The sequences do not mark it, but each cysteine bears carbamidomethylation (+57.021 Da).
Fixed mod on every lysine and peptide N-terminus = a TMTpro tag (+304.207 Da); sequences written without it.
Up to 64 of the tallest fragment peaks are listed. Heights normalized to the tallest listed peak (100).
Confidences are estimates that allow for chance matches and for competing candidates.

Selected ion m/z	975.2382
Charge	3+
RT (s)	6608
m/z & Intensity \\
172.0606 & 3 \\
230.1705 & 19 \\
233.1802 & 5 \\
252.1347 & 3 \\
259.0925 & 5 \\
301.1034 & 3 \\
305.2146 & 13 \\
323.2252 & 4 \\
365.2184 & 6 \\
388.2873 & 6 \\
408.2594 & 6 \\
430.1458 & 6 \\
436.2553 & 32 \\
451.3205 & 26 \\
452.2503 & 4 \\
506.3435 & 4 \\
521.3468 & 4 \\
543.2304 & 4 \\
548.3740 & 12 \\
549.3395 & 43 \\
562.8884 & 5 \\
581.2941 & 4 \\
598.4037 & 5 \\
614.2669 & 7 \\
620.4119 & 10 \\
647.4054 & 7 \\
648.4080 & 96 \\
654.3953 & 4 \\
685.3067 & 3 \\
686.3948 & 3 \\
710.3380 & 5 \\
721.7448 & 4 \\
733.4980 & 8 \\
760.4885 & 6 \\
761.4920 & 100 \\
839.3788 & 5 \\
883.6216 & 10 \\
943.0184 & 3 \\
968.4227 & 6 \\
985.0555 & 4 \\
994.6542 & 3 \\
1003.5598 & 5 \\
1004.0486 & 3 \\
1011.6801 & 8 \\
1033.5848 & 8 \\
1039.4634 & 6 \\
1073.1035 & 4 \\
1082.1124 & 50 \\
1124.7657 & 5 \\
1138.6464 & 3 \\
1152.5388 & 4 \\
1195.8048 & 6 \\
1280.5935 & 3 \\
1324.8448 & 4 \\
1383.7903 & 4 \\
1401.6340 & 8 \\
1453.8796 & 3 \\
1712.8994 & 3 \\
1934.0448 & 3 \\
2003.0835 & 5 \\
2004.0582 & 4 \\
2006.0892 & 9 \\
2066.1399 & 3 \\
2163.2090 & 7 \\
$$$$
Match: MLVIPPGLSEEEEALQKK
Confidence: very strong
Modifications: only the fixed ones | Calculated mass: 2922.6922 Da | Explained intensity: 74% | From protein: Negative elongation factor E (NELFE, P18615) | Protein positions: 1-18 | Taxon: Homo sapiens | Observed mass: 2922.693 Da | Order not fixed by the main ion series: G7-E11
Explained peaks:
451.32: y(1) +K
883.62: y(2) +K
1011.68: y(3) +Q
506.34: y(3)++
1124.77: y(4) +L
562.89: y(4)++
1195.80: y(5) +A
598.40: y(5)++
1324.84: y(6) +E
1453.88: y(7) +E
985.06: y(12)++
1033.58: y(13)++ +P
2163.21: y(14) +P
1082.11: y(14)++
1138.65: y(15)++ +I
436.26: b(1) +M
549.34: b(2) +L
648.41: b(3) +V
761.49: b(4) +I
994.65: y(3)-NH3
1073.10: y(14)-H2O++
408.26: a(1)
521.35: a(2)
620.41: a(3)
733.50: a(4)
252.13: internal PPG
259.09: internal EE
365.22: internal IPPG
452.25: internal PPGLS
581.29: internal PPGLSE
305.21: cleaved tag

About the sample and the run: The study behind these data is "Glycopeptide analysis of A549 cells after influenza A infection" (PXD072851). Experimental condition: organism: Homo sapiens; influenza A virus; strain: A549; material: cells; fraction: F13. Enzyme used for proteolysis: trypsin. Which fragmentation method? HCD.